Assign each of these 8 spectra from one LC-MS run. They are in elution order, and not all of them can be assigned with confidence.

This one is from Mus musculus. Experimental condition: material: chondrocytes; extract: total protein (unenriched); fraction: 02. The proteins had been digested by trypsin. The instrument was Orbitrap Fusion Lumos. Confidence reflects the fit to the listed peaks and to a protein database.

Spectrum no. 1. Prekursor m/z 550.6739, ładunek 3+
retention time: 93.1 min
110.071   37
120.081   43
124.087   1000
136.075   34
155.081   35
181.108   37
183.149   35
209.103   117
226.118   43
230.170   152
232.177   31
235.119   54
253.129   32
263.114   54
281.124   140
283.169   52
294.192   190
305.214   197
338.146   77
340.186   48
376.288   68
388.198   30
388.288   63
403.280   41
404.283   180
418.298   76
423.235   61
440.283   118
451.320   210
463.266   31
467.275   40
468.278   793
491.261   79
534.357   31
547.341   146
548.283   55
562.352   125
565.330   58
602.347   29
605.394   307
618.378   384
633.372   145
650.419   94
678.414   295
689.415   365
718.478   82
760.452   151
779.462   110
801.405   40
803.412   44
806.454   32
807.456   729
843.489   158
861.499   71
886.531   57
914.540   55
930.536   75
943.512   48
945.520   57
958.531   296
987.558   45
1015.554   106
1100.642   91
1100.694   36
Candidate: [TMTpro]-LEAAATALAT[Dehydrated]K[TMTpro]
Probability: 0.90
Peaks accounted for:
110.071   37 ?
120.081   43 ?
124.087   1000 ?
136.075   34 ?
155.081   35 ?
181.108   37 ?
183.149   35 ?
209.103   117 ?
226.118   43 ?
230.170   152 ?
232.177   31 ?
235.119   54 ?
253.129   32 ?
263.114   54 ?
281.124   140 ?
283.169   52 ?
294.192   190 y3-H2O++
305.214   197 whole tag
338.146   77 ?
340.186   48 ?
376.288   68 ?
388.198   30 ?
388.288   63 ?
403.280   41 ?
404.283   180 ?
418.298   76 b1+
423.235   61 ?
440.283   118 ?
451.320   210 y1+
463.266   31 ?
467.275   40 ?
468.278   793 ?
491.261   79 ?
534.357   31 y2+
547.341   146 b2+
548.283   55 ?
562.352   125 ?
565.330   58 ?
602.347   29 ?
605.394   307 y3+
618.378   384 b3+
633.372   145 ?
650.419   94 ?
678.414   295 ?
689.415   365 b4+
718.478   82 y4+
760.452   151 b5+
779.462   110 ?
801.405   40 ?
803.412   44 ?
806.454   32 ?
807.456   729 ?
843.489   158 b6-H2O+
861.499   71 b6+
886.531   57 ?
914.540   55 ?
930.536   75 ?
943.512   48 ?
945.520   57 ?
958.531   296 ?
987.558   45 ?
1015.554   106 ?
1100.642   91 ?
1100.694   36 ?

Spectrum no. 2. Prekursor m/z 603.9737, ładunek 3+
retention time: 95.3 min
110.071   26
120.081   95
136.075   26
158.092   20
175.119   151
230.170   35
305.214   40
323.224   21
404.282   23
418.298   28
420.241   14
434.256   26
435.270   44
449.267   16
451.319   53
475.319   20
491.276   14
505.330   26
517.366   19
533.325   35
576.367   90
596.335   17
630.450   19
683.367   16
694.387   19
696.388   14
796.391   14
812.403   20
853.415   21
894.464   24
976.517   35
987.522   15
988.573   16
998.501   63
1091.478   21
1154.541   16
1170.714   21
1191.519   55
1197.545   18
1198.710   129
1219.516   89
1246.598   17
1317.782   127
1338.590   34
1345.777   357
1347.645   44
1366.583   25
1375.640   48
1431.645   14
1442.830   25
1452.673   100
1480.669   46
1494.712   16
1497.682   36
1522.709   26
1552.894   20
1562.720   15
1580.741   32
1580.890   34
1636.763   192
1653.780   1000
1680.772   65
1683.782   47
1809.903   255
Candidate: [TMTpro]-GSFSEQGINEFLR + a sodium ion in place of a proton (+21.982 Da) (site open)
Probability: 0.40
Peaks accounted for:
110.071   26 ?
120.081   95 imm. F
136.075   26 ?
158.092   20 y1-NH3+
175.119   151 y1+
230.170   35 ?
305.214   40 whole tag
323.224   21 ?
404.282   23 ?
418.298   28 ?
420.241   14 ?
434.256   26 ?
435.270   44 y3+
449.267   16 b2+
451.319   53 ?
475.319   20 ?
491.276   14 ?
505.330   26 ?
517.366   19 ?
533.325   35 ?
576.367   90 ?
596.335   17 b3+
630.450   19 ?
683.367   16 b4+
694.387   19 ?
696.388   14 ?
796.391   14 ?
812.403   20 ?
853.415   21 ?
894.464   24 ?
976.517   35 y8+
987.522   15 ?
988.573   16 ?
998.501   63 ?
1091.478   21 ?
1154.541   16 ?
1170.714   21 ?
1191.519   55 ?
1197.545   18 y10-NH3+
1198.710   129 ?
1219.516   89 ?
1246.598   17 b9+
1317.782   127 ?
1338.590   34 ?
1345.777   357 ?
1347.645   44 a10+
1366.583   25 ?
1375.640   48 b10+
1431.645   14 y12-NH3+
1442.830   25 ?
1452.673   100 ?
1480.669   46 ?
1494.712   16 a11+
1497.682   36 ?
1522.709   26 b11+
1552.894   20 ?
1562.720   15 ?
1580.741   32 ?
1580.890   34 ?
1636.763   192 ?
1653.780   1000 ?
1680.772   65 ?
1683.782   47 ?
1809.903   255 precursor+

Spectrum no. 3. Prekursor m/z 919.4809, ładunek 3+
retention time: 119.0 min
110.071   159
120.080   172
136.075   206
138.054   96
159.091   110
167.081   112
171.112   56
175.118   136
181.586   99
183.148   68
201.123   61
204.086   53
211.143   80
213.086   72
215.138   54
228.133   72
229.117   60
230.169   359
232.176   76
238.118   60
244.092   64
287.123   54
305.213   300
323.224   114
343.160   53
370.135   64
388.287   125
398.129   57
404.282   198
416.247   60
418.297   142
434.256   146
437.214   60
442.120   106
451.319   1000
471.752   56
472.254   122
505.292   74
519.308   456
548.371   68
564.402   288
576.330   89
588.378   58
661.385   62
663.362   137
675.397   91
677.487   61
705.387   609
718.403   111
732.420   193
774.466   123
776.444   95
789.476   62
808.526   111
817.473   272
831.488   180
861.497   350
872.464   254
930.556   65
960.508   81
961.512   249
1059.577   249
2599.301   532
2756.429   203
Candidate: [TMTpro]-EAASILQELQVETYGSMEK[TMTpro] and a sodium ion in place of a proton (+21.982 Da), position not fixed by the fragments
Probability: 0.40
Peaks accounted for:
110.071   159 ?
120.080   172 ?
136.075   206 imm. Y
138.054   96 ?
159.091   110 ?
167.081   112 ?
171.112   56 ?
175.118   136 ?
181.586   99 ?
183.148   68 ?
201.123   61 ?
204.086   53 ?
211.143   80 ?
213.086   72 ?
215.138   54 ?
228.133   72 ?
229.117   60 ?
230.169   359 ?
232.176   76 ?
238.118   60 ?
244.092   64 ?
287.123   54 ?
305.213   300 whole tag
323.224   114 ?
343.160   53 ?
370.135   64 ?
388.287   125 ?
398.129   57 ?
404.282   198 ?
416.247   60 ?
418.297   142 ?
434.256   146 b1+
437.214   60 ?
442.120   106 ?
451.319   1000 y1+
471.752   56 ?
472.254   122 ?
505.292   74 b2+
519.308   456 ?
548.371   68 ?
564.402   288 ?
576.330   89 b3+
588.378   58 ?
661.385   62 ?
663.362   137 b4+
675.397   91 ?
677.487   61 ?
705.387   609 ?
718.403   111 ?
732.420   193 ?
774.466   123 ?
776.444   95 b5+
789.476   62 ?
808.526   111 ?
817.473   272 ?
831.488   180 ?
861.497   350 ?
872.464   254 ?
930.556   65 ?
960.508   81 ?
961.512   249 ?
1059.577   249 ?
2599.301   532 ?
2756.429   203 precursor+

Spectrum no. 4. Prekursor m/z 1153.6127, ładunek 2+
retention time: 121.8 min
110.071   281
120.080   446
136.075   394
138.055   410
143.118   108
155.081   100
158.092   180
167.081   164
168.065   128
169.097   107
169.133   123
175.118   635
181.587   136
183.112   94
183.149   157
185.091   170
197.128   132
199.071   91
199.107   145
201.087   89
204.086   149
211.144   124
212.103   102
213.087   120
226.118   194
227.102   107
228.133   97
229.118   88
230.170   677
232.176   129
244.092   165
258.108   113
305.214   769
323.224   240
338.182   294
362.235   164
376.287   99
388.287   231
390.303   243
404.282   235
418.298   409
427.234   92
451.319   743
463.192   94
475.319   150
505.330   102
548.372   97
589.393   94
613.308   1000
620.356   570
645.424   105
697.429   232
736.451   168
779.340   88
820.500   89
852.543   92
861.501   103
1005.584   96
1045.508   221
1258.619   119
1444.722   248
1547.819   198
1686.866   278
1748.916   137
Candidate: [TMTpro]-LSDLQSVNVGLFDQYFR via the M+1 peak
Probability: 0.98
Peaks accounted for:
110.071   281 ?
120.080   446 imm. F
136.075   394 imm. Y
138.055   410 ?
143.118   108 ?
155.081   100 ?
158.092   180 y1-NH3+
167.081   164 ?
168.065   128 ?
169.097   107 ?
169.133   123 ?
175.118   635 y1+
181.587   136 ?
183.112   94 ?
183.149   157 ?
185.091   170 ?
197.128   132 ?
199.071   91 ?
199.107   145 ?
201.087   89 ?
204.086   149 ?
211.144   124 ?
212.103   102 ?
213.087   120 ?
226.118   194 ?
227.102   107 ?
228.133   97 ?
229.118   88 ?
230.170   677 ?
232.176   129 ?
244.092   165 ?
258.108   113 ?
305.214   769 whole tag
323.224   240 ?
338.182   294 ?
362.235   164 ?
376.287   99 ?
388.287   231 ?
390.303   243 a1+
404.282   235 ?
418.298   409 b1+
427.234   92 ?
451.319   743 ?
463.192   94 ?
475.319   150 ?
505.330   102 b2+
548.372   97 ?
589.393   94 ?
613.308   1000 y4+
620.356   570 b3+
645.424   105 ?
697.429   232 ?
736.451   168 ?
779.340   88 ?
820.500   89 ?
852.543   92 ?
861.501   103 b5+
1005.584   96 ?
1045.508   221 y8+
1258.619   119 y10+
1444.722   248 y12+
1547.819   198 ?
1686.866   278 ?
1748.916   137 ?

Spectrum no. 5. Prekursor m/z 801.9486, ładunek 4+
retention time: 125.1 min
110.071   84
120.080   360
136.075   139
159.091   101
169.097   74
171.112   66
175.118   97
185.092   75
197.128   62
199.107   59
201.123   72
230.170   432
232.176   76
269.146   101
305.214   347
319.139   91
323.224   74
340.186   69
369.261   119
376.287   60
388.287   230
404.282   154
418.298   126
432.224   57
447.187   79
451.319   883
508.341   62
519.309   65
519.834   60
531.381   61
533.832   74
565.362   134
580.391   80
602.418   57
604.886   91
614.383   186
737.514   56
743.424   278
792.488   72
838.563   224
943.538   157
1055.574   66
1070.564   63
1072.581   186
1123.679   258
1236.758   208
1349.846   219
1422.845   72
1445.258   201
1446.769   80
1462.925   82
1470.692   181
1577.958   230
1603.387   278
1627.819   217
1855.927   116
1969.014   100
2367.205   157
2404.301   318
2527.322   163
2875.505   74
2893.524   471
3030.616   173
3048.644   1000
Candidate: [TMTpro]-K[TMTpro]TPMGIILDALEQQEDNINK[TMTpro] with a sodium ion in place of a proton (+21.982 Da); the site is not settled
Probability: 0.90
Peaks accounted for:
110.071   84 ?
120.080   360 ?
136.075   139 ?
159.091   101 ?
169.097   74 ?
171.112   66 ?
175.118   97 ?
185.092   75 ?
197.128   62 ?
199.107   59 ?
201.123   72 ?
230.170   432 ?
232.176   76 ?
269.146   101 ?
305.214   347 whole tag
319.139   91 ?
323.224   74 ?
340.186   69 ?
369.261   119 b1++
376.287   60 ?
388.287   230 ?
404.282   154 ?
418.298   126 ?
432.224   57 ?
447.187   79 ?
451.319   883 y1+
508.341   62 ?
519.309   65 ?
519.834   60 ?
531.381   61 ?
533.832   74 b4++
565.362   134 y2+
580.391   80 ?
602.418   57 ?
604.886   91 ?
614.383   186 ?
737.514   56 b1+
743.424   278 ?
792.488   72 y4+
838.563   224 b2+
943.538   157 ?
1055.574   66 ?
1070.564   63 ?
1072.581   186 ?
1123.679   258 b5+
1236.758   208 b6+
1349.846   219 b7+
1422.845   72 ?
1445.258   201 ?
1446.769   80 ?
1462.925   82 b8+
1470.692   181 ?
1577.958   230 b9+
1603.387   278 ?
1627.819   217 y11+
1855.927   116 y13+
1969.014   100 y14+
2367.205   157 y18+
2404.301   318 ?
2527.322   163 b17+
2875.505   74 ?
2893.524   471 ?
3030.616   173 ?
3048.644   1000 ?

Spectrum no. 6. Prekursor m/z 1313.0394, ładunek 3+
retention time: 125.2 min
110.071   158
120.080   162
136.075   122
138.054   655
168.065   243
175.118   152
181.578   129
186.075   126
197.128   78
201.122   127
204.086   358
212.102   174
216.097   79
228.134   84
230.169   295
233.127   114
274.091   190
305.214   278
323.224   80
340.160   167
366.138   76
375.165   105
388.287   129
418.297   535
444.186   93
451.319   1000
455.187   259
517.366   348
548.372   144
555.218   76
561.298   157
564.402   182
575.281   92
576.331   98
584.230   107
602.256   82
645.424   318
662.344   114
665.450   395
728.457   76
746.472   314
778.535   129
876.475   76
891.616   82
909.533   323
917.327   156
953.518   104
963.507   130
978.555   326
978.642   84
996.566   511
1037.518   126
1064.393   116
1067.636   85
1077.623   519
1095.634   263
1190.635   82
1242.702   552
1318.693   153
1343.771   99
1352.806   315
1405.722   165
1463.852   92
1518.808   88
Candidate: [TMTpro]-LVQTYSVFPNQDEMSDVVVQPYNSLLTLK[TMTpro] via the M+1 peak
Probability: 0.98
Peaks accounted for:
110.071   158 ?
120.080   162 imm. F
136.075   122 imm. Y
138.054   655 ?
168.065   243 ?
175.118   152 ?
181.578   129 ?
186.075   126 ?
197.128   78 ?
201.122   127 internal SL
204.086   358 ?
212.102   174 internal PN
216.097   79 ?
228.134   84 internal VQ
230.169   295 ?
233.127   114 ?
274.091   190 ?
305.214   278 whole tag
323.224   80 ?
340.160   167 internal PNQ
366.138   76 ?
375.165   105 internal PYN
388.287   129 ?
418.297   535 b1+
444.186   93 ?
451.319   1000 y1+
455.187   259 internal PNQD
517.366   348 b2+
548.372   144 ?
555.218   76 ?
561.298   157 ?
564.402   182 y2+
575.281   92 internal PYNSL
576.331   98 ?
584.230   107 internal PNQDE
602.256   82 ?
645.424   318 b3+
662.344   114 ?
665.450   395 y3+
728.457   76 b4-H2O+
746.472   314 b4+
778.535   129 y4+
876.475   76 ?
891.616   82 y5+
909.533   323 b5+
917.327   156 ?
953.518   104 ?
963.507   130 ?
978.555   326 b6-H2O+
978.642   84 y6+
996.566   511 b6+
1037.518   126 ?
1064.393   116 ?
1067.636   85 a7+
1077.623   519 b7-H2O+
1095.634   263 b7+
1190.635   82 ?
1242.702   552 b8+
1318.693   153 ?
1343.771   99 ?
1352.806   315 y9+
1405.722   165 ?
1463.852   92 y10-NH3+
1518.808   88 ?

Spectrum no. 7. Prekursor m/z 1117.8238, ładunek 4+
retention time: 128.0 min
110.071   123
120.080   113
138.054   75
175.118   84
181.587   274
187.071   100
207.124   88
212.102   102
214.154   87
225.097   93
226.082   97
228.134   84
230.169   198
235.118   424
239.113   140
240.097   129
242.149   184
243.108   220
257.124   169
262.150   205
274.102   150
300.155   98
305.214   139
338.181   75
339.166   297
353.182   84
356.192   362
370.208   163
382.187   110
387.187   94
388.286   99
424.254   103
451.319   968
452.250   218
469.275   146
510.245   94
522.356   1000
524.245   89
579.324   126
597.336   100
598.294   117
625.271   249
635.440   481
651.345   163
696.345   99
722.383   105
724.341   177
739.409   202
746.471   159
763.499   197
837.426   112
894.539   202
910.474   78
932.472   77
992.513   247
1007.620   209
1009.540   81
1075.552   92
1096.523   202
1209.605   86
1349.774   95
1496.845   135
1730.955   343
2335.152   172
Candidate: QNLLQAAGNVGQASGELLQQIGESDTDPHFQDVLMQLAK[TMTpro]
Probability: 0.90
Peaks accounted for:
110.071   123 imm. H
120.080   113 imm. F
138.054   75 ?
175.118   84 ?
181.587   274 ?
187.071   100 internal GE
207.124   88 internal PH-CO
212.102   102 ?
214.154   87 internal LQ-CO
225.097   93 b2-H2O+
226.082   97 b2-NH3+
228.134   84 internal NL
230.169   198 ?
235.118   424 internal PH
239.113   140 ?
240.097   129 ?
242.149   184 internal LQ
243.108   220 b2+
257.124   169 internal QQ
262.150   205 ?
274.102   150 internal SGE
300.155   98 internal GEL
305.214   139 whole tag
338.181   75 b3-H2O+
339.166   297 b3-NH3+
353.182   84 ?
356.192   362 b3+
370.208   163 internal LQQ
382.187   110 internal PHF
387.187   94 internal SGEL
388.286   99 ?
424.254   103 ?
451.319   968 y1+
452.250   218 b4-NH3+
469.275   146 b4+
510.245   94 internal PHFQ
522.356   1000 y2+
524.245   89 ?
579.324   126 b5-H2O+
597.336   100 b5+
598.294   117 ?
625.271   249 internal PHFQD
635.440   481 y3+
651.345   163 b6-NH3+
696.345   99 ?
722.383   105 b7-NH3+
724.341   177 internal PHFQDV
739.409   202 b7+
746.471   159 y4-NH3+
763.499   197 y4+
837.426   112 ?
894.539   202 y5+
910.474   78 b9+
932.472   77 ?
992.513   247 b10-NH3+
1007.620   209 y6+
1009.540   81 b10+
1075.552   92 ?
1096.523   202 ?
1209.605   86 ?
1349.774   95 y9+
1496.845   135 y10+
1730.955   343 y12+
2335.152   172 y18+

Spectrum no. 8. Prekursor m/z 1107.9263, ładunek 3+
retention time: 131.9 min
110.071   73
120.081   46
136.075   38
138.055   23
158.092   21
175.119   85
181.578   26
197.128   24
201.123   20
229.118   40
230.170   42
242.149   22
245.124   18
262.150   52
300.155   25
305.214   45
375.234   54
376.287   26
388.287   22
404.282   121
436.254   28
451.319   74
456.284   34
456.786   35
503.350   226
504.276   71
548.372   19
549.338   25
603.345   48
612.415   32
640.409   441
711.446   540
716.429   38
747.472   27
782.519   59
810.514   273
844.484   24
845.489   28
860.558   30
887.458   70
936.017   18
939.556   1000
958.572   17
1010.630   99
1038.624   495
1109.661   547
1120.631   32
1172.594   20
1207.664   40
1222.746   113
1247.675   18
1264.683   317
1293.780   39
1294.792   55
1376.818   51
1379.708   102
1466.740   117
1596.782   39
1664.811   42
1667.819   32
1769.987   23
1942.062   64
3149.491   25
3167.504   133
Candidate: [TMTpro]-VVHAVEVALATFNAESN[Deamidated]GSYLQLVEISR
Probability: 0.90
Peaks accounted for:
110.071   73 imm. H
120.081   46 imm. F
136.075   38 imm. Y
138.055   23 ?
158.092   21 y1-NH3+
175.119   85 y1+
181.578   26 ?
197.128   24 ?
201.123   20 internal IS
229.118   40 internal VE
230.170   42 ?
242.149   22 internal LQ
245.124   18 y2-NH3+
262.150   52 y2+
300.155   25 internal AVE
305.214   45 whole tag
375.234   54 y3+
376.287   26 a1+
388.287   22 ?
404.282   121 b1+
436.254   28 ?
451.319   74 ?
456.284   34 ?
456.786   35 ?
503.350   226 b2+
504.276   71 y4+
548.372   19 ?
549.338   25 ?
603.345   48 y5+
612.415   32 a3+
640.409   441 b3+
711.446   540 b4+
716.429   38 y6+
747.472   27 ?
782.519   59 a5+
810.514   273 b5+
844.484   24 y7+
845.489   28 ?
860.558   30 ?
887.458   70 ?
936.017   18 ?
939.556   1000 b6+
958.572   17 ?
1010.630   99 a7+
1038.624   495 b7+
1109.661   547 b8+
1120.631   32 y9+
1172.594   20 ?
1207.664   40 y10+
1222.746   113 b9+
1247.675   18 ?
1264.683   317 y11+
1293.780   39 b10+
1294.792   55 b10+ isotope
1376.818   51 b11-H2O+
1379.708   102 y12+
1466.740   117 y13+
1596.782   39 ?
1664.811   42 ?
1667.819   32 ?
1769.987   23 ?
1942.062   64 ?
3149.491   25 ?
3167.504   133 ?